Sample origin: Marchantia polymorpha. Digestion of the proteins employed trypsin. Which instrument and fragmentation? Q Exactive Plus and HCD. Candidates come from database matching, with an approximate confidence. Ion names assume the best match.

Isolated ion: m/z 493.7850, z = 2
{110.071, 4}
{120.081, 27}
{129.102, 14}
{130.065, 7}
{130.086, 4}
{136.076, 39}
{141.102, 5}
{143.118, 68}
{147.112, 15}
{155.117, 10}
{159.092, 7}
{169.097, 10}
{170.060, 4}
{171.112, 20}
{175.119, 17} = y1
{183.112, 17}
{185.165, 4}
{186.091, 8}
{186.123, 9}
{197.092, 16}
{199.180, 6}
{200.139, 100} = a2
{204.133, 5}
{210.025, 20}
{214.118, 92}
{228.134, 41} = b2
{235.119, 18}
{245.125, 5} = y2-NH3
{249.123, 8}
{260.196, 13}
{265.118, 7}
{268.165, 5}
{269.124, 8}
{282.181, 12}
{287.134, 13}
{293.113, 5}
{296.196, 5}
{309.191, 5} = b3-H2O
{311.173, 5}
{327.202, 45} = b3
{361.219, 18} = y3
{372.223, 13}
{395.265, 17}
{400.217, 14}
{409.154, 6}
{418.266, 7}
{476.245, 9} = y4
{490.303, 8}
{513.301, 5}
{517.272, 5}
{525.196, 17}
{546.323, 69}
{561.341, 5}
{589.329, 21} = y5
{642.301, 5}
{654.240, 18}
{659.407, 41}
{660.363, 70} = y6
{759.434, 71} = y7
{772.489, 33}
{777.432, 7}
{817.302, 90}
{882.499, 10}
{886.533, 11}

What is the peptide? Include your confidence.
NLVALDVSR
Certainty: 0.99
Looks chimeric with: VNLIGASAIK, charge 2, m/z 493.30; its peaks: y1 147.112, b2 214.118, y2 260.196, y4 418.266, y6 546.323, y7 659.407, y8 772.489, y9 886.533